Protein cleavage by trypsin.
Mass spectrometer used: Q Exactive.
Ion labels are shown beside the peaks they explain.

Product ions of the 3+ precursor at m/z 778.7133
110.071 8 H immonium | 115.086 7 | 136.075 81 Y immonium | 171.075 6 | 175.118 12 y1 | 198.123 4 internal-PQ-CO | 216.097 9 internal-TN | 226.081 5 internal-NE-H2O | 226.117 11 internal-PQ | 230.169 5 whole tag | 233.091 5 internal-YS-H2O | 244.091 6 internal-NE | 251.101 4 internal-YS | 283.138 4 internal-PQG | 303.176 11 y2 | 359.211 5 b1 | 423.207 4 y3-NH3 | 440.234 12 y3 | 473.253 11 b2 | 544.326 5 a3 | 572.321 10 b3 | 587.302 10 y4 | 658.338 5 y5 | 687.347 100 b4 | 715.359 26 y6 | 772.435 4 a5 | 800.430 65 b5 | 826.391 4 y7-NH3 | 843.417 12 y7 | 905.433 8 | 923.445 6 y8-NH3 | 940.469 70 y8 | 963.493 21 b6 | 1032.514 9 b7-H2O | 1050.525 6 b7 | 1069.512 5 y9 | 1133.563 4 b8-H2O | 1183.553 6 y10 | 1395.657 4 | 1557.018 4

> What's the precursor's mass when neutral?
2333.118 Da. Working: subtract the proton mass 1.00728 from the m/z, then multiply by 3.

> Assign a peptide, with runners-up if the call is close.
1. [TMT6plex]-ENVDIYSTNEPQGAFHQR, very high

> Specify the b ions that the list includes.
b1, b2, b3, b4, b5, b6 and b7.

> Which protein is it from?
26S proteasome regulatory subunit RPN3 (NEMVEDRAFT_v1g233482, A7SQQ7), residues 424 to 441.

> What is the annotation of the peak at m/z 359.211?
Assignment for m/z 359.211: b1, i.e. the first residue (E), charge 1+.

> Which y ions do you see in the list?
y1, y2, y3, y4, y5, y6, y7, y8, y9 and y10.